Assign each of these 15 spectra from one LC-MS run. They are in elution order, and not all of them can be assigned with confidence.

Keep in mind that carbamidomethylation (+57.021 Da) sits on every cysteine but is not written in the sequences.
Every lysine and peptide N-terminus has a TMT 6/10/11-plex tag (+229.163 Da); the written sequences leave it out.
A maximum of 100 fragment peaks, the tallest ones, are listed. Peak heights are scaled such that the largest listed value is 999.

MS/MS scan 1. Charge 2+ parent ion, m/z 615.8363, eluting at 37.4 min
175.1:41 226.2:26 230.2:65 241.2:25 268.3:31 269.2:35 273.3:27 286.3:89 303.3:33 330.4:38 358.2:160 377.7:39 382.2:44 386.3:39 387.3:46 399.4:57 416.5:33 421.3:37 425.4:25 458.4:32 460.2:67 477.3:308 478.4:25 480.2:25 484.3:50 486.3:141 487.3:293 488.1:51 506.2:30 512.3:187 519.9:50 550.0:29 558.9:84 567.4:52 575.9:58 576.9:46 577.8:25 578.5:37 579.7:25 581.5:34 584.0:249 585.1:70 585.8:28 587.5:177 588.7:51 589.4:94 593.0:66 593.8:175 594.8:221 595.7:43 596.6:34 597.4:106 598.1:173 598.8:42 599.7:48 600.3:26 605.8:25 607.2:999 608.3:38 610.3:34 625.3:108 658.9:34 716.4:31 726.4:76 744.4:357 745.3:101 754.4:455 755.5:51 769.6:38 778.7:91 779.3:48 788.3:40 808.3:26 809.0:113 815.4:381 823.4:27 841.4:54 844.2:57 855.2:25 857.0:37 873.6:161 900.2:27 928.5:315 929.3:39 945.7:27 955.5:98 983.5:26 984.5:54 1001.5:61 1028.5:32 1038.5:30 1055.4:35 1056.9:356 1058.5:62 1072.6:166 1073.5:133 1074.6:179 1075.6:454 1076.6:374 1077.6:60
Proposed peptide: QQEEALQR
Conf.: 0.40
Lower-ranked matches: QQEEAIQR - 0.40
The I/L forms fit the peaks equally well.
Explained peaks (top candidate): 175.1 = y1 | 286.3 = y2-NH3 | 303.3 = y2 | 358.2 = b1 | 458.4 = a2 | 486.3 = b2 | 487.3 = y4 | 587.5 = a3 | 597.4 = b3-H2O | 607.2 = prec-H2O^2 | 716.4 = a4 | 726.4 = b4-H2O | 744.4 = b4 | 815.4 = b5 | 873.6 = y7 | 928.5 = b6 | 929.3 = b6 isotope | 1038.5 = b7-H2O

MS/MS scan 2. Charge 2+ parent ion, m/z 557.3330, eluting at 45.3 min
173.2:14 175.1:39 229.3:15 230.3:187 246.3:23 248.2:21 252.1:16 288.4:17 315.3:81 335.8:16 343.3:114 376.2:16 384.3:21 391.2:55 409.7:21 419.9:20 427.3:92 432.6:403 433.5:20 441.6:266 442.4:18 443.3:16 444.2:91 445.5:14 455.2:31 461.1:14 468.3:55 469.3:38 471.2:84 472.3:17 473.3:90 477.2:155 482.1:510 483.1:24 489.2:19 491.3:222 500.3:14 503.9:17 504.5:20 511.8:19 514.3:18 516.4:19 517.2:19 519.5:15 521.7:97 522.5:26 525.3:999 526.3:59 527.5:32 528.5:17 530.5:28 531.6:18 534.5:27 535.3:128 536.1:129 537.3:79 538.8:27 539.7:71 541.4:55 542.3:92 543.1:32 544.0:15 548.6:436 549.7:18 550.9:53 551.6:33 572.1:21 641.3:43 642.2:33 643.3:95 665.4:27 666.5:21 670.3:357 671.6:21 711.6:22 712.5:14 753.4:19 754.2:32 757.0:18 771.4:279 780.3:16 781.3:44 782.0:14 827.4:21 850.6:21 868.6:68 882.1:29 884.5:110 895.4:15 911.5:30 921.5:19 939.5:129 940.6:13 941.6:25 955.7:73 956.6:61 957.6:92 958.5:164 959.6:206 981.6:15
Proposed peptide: IQAQPTAR
Conf.: 0.85
Lower-ranked matches: nothing close
Formula: C45[13C]4H85N14[15N]O14; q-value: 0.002; Species: Paratrimastix pyriformis
Explained peaks: 175.1 = y1 | 246.3 = y2 | 315.3 = a1 | 343.3 = b1 | 427.3 = y4-NH3 | 444.2 = y4 | 471.2 = b2 | 472.3 = b2 isotope | 525.3 = b3-NH3 | 526.3 = b3-NH3 isotope | 542.3 = b3 | 543.1 = b3 isotope | 548.6 = prec-H2O^2 | 643.3 = y6 | 670.3 = b4 | 771.4 = y7 | 868.6 = b6 | 911.5 = a7 | 939.5 = b7 | 940.6 = b7 isotope

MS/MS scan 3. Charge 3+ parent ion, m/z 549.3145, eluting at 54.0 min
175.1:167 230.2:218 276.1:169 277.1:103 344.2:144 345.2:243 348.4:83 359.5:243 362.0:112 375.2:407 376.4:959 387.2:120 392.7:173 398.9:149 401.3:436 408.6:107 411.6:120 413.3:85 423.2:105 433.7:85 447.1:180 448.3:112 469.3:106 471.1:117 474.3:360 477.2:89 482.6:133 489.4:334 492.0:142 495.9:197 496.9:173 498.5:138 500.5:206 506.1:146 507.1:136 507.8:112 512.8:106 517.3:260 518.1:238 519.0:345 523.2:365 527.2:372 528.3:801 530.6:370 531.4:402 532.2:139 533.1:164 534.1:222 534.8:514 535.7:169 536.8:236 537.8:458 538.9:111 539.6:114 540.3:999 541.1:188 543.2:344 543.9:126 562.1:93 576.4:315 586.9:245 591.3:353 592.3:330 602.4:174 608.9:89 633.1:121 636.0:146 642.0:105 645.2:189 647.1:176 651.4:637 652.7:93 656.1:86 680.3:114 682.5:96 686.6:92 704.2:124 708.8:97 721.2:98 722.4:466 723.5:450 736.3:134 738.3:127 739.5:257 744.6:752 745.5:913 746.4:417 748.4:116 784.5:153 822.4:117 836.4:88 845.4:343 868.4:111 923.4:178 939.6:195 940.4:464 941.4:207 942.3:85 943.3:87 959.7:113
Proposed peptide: DEGRNPTASLK
Conf.: 0.98
Lower-ranked matches: nothing close
Formula: C64[13C]8H122N18[15N]2O23; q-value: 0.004; Species: Paratrimastix pyriformis
Explained peaks: 345.2 = b1 | 375.2 = y5^2 | 376.4 = y1 | 401.3 = b5^2 | 474.3 = b2 | 489.4 = y2 | 500.5 = b7^2 | 531.4 = b3 | 576.4 = y3 | 586.9 = y9^2 | 636.0 = b10^2 | 651.4 = y10^2 | 748.4 = y5 | 845.4 = y6 | 959.7 = y7

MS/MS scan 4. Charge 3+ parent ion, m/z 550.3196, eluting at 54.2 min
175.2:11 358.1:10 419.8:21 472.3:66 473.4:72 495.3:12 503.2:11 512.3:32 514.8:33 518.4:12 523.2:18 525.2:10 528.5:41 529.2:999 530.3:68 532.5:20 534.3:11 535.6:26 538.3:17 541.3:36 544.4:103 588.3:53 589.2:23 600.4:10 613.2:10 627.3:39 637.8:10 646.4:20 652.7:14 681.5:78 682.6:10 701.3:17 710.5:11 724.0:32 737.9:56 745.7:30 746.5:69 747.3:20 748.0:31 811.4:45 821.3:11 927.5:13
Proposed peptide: QNPIRPNGPTGLR
Conf.: 0.98
Lower-ranked matches: nothing close
Formula: C68[13C]4H122N23[15N]O20; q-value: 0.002; Species: Paratrimastix pyriformis
Explained peaks: 419.8 = b5^2 | 472.3 = b2 | 544.4 = prec-H2O^3 | 646.4 = y12^2 | 681.5 = b11^2 | 737.9 = b12^2 | 811.4 = y8

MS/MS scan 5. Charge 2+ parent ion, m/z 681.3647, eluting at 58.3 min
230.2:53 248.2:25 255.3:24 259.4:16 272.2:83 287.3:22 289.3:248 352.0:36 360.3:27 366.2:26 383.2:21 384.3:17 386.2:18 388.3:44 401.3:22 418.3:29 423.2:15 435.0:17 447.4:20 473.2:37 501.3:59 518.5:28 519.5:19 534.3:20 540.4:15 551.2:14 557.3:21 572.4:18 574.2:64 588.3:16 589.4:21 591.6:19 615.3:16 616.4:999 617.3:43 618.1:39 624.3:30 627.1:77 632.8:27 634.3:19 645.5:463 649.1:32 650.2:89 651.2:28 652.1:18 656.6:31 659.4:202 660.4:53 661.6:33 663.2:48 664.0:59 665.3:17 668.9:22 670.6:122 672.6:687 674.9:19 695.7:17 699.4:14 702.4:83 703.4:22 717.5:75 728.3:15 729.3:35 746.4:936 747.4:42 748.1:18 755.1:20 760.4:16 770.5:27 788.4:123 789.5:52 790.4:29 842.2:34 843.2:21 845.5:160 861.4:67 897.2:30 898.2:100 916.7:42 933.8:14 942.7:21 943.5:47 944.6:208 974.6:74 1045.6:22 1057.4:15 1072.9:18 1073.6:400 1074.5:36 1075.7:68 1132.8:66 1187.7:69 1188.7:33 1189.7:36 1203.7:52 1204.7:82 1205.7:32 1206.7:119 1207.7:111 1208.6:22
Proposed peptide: no reliable match

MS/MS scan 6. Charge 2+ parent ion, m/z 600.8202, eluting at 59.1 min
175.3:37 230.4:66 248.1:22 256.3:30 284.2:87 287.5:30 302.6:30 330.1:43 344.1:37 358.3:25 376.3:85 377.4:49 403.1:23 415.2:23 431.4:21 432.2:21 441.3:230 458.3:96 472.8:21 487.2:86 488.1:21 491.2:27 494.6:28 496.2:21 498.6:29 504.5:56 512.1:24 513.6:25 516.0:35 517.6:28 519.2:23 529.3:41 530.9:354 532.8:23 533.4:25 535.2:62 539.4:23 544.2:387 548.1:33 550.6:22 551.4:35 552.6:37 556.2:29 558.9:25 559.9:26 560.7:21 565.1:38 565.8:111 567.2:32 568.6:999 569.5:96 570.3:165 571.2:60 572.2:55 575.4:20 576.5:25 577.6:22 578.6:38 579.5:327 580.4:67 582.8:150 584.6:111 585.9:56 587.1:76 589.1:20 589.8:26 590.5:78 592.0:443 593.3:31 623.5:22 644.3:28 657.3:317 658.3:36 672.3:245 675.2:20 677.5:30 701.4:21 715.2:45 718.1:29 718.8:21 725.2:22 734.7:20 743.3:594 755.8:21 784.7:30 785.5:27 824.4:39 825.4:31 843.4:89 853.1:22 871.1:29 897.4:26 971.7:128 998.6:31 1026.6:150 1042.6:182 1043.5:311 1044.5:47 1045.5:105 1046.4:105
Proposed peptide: GAGEGAAPWR
Conf.: 0.85
Lower-ranked matches: nothing close
Formula: C50[13C]4H82N15[15N]O15; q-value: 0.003; Species: Paratrimastix pyriformis
Explained peaks: 330.1 = a2 | 344.1 = y2-NH3 | 358.3 = b2 | 415.2 = b3 | 441.3 = y3-NH3 | 458.3 = y3 | 529.3 = y4 | 544.2 = b4 | 592.0 = prec-H2O^2 | 657.3 = y6 | 658.3 = y6 isotope | 672.3 = b6 | 743.3 = b7 | 843.4 = y8 | 897.4 = y9-NH3 | 1026.6 = b9

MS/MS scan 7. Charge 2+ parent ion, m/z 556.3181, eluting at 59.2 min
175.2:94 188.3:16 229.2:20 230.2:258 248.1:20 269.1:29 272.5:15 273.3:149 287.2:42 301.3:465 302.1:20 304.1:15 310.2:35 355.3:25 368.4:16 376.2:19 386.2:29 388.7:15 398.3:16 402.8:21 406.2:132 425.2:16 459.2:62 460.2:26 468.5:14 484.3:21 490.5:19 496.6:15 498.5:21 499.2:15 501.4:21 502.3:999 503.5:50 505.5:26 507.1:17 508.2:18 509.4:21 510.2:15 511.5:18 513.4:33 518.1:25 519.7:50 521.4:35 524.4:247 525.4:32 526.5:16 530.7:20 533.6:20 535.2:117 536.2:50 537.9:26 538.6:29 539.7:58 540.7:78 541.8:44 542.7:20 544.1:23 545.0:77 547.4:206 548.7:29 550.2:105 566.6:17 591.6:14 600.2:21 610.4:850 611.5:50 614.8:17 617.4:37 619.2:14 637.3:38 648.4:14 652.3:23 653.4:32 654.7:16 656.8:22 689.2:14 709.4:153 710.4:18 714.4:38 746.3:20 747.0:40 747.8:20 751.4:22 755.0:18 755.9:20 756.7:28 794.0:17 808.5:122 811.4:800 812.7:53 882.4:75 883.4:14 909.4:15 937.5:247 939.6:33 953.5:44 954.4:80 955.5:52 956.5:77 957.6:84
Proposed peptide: APPDVVER
Conf.: 0.95
Lower-ranked matches: nothing close
Formula: C46[13C]4H83N12[15N]O15; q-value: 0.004; Species: Paratrimastix pyriformis
Explained peaks: 175.2 = y1 | 273.3 = a1 | 287.2 = y2-NH3 | 301.3 = b1 | 386.2 = y3-NH3 | 406.2 = y7^2 | 484.3 = y4-H2O | 502.3 = y4 | 503.5 = y4 isotope | 547.4 = prec-H2O^2 | 610.4 = b4 | 611.5 = b4 isotope | 617.4 = y5 | 709.4 = b5 | 710.4 = b5 isotope | 714.4 = y6 | 808.5 = b6 | 811.4 = y7 | 937.5 = b7

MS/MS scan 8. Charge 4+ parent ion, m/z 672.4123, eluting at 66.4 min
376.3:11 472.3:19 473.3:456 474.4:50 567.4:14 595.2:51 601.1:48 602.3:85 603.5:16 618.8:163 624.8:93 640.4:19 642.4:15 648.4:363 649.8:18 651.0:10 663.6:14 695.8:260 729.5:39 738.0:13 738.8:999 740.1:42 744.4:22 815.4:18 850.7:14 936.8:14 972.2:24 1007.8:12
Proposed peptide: KKPAATATATATAAAAEPK
Conf.: 0.90
Lower-ranked matches: nothing close
Formula: C108[13C]16H212N26[15N]4O34; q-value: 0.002; Species: Paratrimastix pyriformis
Explained peaks: 473.3 = y2 | 474.4 = y2 isotope | 601.1 = b12^3 | 602.3 = y3 | 603.5 = y3 isotope | 618.8 = b13-H2O^3 | 624.8 = b13^3 | 648.4 = b14^3 | 695.8 = b16^3 | 738.8 = b17^3 | 744.4 = y5 | 972.2 = b14^2

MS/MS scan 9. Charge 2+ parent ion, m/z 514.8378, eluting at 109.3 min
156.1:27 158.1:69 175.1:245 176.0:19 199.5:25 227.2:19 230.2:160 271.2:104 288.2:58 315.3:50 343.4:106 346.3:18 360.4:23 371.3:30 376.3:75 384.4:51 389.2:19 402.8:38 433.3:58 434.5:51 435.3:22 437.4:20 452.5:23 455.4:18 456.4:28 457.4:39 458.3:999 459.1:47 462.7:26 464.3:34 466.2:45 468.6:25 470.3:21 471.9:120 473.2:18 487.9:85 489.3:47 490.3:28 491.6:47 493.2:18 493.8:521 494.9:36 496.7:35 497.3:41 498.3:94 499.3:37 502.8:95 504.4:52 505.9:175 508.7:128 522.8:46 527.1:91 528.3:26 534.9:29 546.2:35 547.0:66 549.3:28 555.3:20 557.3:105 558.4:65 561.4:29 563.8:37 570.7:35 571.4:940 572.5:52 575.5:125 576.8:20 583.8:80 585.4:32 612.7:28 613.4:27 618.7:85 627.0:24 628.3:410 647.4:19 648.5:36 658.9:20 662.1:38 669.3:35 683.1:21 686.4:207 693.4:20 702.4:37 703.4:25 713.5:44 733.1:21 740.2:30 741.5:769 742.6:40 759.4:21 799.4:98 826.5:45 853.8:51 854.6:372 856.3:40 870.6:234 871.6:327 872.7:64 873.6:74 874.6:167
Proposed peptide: LDVALLR
Conf.: 0.85
Lower-ranked matches: nothing close
Formula: C44[13C]4H86N11[15N]O12; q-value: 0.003; Species: Paratrimastix pyriformis
Explained peaks: 158.1 = y1-NH3 | 175.1 = y1 | 271.2 = y2-NH3 | 288.2 = y2 | 315.3 = a1 | 343.4 = b1 | 458.3 = b2 | 459.1 = b2 isotope | 505.9 = prec-H2O^2 | 557.3 = b3 | 571.4 = y5 | 572.5 = y5 isotope | 628.3 = b4 | 686.4 = y6 | 741.5 = b5 | 742.6 = b5 isotope | 854.6 = b6

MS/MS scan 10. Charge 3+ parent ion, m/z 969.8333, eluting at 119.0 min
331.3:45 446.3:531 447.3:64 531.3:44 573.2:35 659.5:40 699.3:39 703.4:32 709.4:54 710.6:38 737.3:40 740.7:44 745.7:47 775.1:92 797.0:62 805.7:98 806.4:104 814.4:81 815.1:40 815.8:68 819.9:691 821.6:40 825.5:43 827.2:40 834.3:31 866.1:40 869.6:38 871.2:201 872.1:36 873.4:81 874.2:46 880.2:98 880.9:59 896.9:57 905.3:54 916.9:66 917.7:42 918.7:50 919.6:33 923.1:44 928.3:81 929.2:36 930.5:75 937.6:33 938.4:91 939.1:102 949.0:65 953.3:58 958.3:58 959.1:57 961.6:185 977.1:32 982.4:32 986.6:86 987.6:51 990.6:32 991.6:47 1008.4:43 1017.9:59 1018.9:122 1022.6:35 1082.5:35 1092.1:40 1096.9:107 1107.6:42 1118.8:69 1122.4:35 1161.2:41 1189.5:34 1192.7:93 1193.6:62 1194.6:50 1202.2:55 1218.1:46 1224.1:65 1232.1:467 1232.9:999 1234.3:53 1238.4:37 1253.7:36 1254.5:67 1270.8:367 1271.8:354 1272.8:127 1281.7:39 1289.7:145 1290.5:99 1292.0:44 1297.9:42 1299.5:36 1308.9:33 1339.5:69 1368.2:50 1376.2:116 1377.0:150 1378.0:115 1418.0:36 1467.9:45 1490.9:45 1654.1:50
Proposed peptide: TDPCAVLYMKPTGSPNWAEVGR
Conf.: 0.85
Lower-ranked matches: nothing close
Formula: C123[13C]8H205N31[15N]2O37S2; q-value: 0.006; Species: Paratrimastix pyriformis
Explained peaks: 446.3 = b2 | 447.3 = b2 isotope | 531.3 = y5 | 703.4 = b4 | 805.7 = y13-H2O^2 | 814.4 = y13^2 or y7-NH3 | 819.9 = b10^2 | 871.2 = y14-H2O^2 | 873.4 = b6 | 880.2 = y14^2 | 918.7 = b12^2 | 928.3 = y8 | 929.2 = y8 isotope | 938.4 = b13-H2O^2 | 961.6 = y15^2 | 986.6 = b7 | 987.6 = b7 isotope | 990.6 = b14^2 | 1232.1 = y20^2 | 1270.8 = y12 | 1271.8 = y12 isotope

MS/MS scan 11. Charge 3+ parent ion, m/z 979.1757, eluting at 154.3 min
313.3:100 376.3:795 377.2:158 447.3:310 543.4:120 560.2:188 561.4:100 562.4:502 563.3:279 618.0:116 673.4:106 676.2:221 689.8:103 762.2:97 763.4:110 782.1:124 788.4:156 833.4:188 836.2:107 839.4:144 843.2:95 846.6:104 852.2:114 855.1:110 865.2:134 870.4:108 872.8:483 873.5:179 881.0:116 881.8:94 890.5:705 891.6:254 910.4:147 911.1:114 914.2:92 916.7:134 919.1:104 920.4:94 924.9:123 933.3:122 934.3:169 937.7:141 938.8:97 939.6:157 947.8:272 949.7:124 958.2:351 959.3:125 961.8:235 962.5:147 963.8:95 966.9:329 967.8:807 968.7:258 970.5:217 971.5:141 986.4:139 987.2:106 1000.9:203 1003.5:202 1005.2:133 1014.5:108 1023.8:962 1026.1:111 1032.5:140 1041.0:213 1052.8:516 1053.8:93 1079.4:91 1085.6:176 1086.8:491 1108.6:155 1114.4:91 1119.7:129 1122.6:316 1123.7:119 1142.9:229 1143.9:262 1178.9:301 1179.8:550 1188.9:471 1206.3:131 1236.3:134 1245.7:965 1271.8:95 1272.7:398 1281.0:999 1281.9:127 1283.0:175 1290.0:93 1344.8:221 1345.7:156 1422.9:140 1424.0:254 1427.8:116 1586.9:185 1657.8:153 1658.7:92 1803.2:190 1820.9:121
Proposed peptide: LCNNGPDGTSVTCDVLLGCLLAK
Conf.: 0.99
Lower-ranked matches: nothing close
Formula: C118[13C]8H213N31[15N]2O40S3; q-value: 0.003; Species: Paratrimastix pyriformis
Explained peaks: 376.3 = y1 | 377.2 = y1 isotope | 447.3 = y2 | 543.4 = y3-NH3 | 673.4 = y4 | 788.4 = b5 | 833.4 = y5 | 890.5 = y6 | 891.6 = y6 isotope | 910.4 = b15^2 | 958.2 = b16-H2O^2 | 966.9 = b16^2 | 1003.5 = y7 | 1023.8 = b17^2 | 1026.1 = y17^2 | 1179.8 = b20-H2O^2 | 1188.9 = b20^2 | 1236.3 = b21-H2O^2 | 1271.8 = b22-H2O^2 | 1281.0 = b22^2 | 1344.8 = b11 | 1345.7 = b11 isotope

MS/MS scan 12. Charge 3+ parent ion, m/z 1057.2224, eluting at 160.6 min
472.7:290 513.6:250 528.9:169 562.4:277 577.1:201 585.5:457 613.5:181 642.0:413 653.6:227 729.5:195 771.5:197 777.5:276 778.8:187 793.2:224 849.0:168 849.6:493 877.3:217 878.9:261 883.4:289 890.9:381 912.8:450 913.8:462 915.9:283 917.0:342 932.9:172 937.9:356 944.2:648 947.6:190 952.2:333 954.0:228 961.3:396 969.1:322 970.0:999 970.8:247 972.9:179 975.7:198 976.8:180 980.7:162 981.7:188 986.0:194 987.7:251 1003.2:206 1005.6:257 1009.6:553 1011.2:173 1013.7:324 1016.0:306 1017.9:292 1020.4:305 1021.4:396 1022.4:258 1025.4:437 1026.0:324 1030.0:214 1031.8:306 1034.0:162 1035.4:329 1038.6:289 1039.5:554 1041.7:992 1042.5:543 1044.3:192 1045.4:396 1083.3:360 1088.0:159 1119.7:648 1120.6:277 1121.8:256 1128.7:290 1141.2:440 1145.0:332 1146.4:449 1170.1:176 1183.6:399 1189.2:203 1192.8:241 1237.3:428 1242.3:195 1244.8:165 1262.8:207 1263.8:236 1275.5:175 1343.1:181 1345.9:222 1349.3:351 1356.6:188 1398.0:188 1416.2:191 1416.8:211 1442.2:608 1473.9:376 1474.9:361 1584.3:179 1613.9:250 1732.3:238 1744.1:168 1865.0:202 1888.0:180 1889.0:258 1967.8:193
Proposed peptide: RGPEMQQILGPFLGALINDCQQADLR
Conf.: 0.95
Lower-ranked matches: nothing close
Formula: C134[13C]4H226N39[15N]O41S2; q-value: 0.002; Species: Paratrimastix pyriformis
Explained peaks: 528.9 = b7^2 | 585.5 = b8^2 or y5-NH3 | 642.0 = b9^2 | 890.9 = y7 | 970.0 = b16^2 | 987.7 = y8-H2O | 1005.6 = y8 | 1026.0 = b17^2 | 1038.6 = b7-H2O | 1083.3 = b18^2 | 1119.7 = y9 | 1120.6 = y9 isotope | 1345.9 = y11 | 1416.8 = y12 | 1442.2 = b24^2 | 1473.9 = y13 | 1474.9 = y13 isotope | 1888.0 = y17 | 1889.0 = y17 isotope

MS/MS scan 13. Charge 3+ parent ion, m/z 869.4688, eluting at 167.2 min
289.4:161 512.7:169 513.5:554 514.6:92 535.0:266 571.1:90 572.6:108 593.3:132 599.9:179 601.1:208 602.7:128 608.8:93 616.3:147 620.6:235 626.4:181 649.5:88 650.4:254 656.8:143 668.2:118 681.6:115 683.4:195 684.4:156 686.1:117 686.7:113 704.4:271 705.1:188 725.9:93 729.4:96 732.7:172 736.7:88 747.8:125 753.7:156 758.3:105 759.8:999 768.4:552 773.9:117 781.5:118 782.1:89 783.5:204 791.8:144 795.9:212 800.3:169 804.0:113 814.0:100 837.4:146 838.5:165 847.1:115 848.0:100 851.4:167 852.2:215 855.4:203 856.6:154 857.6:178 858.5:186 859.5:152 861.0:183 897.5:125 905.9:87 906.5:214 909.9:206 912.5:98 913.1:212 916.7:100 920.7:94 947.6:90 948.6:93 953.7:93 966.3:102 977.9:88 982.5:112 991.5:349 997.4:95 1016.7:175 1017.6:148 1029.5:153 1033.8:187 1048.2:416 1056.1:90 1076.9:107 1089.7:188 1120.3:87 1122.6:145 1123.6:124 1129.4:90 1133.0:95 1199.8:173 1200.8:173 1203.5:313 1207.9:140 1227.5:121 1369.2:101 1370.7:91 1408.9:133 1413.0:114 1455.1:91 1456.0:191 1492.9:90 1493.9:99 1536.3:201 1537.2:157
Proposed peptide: not identified

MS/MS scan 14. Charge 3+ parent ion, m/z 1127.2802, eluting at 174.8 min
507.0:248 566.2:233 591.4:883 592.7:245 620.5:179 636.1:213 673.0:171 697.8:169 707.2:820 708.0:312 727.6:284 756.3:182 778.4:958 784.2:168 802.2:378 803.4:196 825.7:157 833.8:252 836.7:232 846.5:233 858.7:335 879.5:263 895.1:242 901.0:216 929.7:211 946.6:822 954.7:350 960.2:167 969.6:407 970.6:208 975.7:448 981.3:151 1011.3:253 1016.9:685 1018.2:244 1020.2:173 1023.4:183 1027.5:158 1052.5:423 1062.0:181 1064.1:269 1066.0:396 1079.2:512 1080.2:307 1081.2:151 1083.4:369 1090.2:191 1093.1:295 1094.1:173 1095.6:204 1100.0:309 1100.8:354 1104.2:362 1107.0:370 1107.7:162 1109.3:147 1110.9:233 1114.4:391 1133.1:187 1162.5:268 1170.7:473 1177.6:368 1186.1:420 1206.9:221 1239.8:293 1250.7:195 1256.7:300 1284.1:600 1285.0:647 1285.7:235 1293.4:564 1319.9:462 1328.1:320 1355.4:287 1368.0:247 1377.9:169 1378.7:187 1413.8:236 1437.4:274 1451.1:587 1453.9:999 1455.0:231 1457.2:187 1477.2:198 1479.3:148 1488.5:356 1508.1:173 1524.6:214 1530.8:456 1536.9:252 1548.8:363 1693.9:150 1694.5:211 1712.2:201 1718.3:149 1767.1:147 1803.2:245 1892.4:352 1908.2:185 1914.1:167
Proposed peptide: unknown

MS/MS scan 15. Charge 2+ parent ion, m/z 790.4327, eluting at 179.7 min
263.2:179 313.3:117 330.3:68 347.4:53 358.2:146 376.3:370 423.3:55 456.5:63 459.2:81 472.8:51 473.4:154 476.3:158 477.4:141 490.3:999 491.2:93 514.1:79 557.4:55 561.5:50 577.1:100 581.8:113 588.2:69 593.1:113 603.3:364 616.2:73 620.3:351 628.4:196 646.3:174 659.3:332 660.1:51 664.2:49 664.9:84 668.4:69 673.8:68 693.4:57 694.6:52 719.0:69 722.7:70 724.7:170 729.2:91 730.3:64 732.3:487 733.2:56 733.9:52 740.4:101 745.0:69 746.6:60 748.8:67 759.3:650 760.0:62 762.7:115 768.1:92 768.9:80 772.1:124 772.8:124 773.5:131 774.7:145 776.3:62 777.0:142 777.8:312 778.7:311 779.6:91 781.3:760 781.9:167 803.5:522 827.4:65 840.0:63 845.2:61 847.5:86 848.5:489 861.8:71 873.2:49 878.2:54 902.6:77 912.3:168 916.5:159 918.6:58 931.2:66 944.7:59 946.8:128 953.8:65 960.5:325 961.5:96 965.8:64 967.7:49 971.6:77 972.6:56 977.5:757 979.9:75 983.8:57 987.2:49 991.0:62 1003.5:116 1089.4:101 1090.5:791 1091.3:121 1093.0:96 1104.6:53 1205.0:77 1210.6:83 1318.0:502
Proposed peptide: EEDVTMRNK
Conf.: 0.75
Lower-ranked matches: nothing close
Explained peaks: 358.2 = y1-H2O | 376.3 = y1 | 490.3 = y2 | 491.2 = y2 isotope | 603.3 = b3 | 628.4 = y3-H2O | 646.3 = y3 | 781.3 = prec-H2O^2 | 803.5 = b5 | 916.5 = b6-H2O | 977.5 = y6 | 1090.5 = b7 | 1091.3 = b7 isotope

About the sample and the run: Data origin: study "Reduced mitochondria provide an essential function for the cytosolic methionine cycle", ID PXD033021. Species sampled: Paratrimastix pyriformis. Recorded for this sample: material: cells; tmt channels: differential centrifugation subcellular fractions (LOPIT). The peptides come from proteins digested with trypsin. Which instrument and fragmentation? Orbitrap Fusion and CID. Fragment tolerance: 0.5 m/z.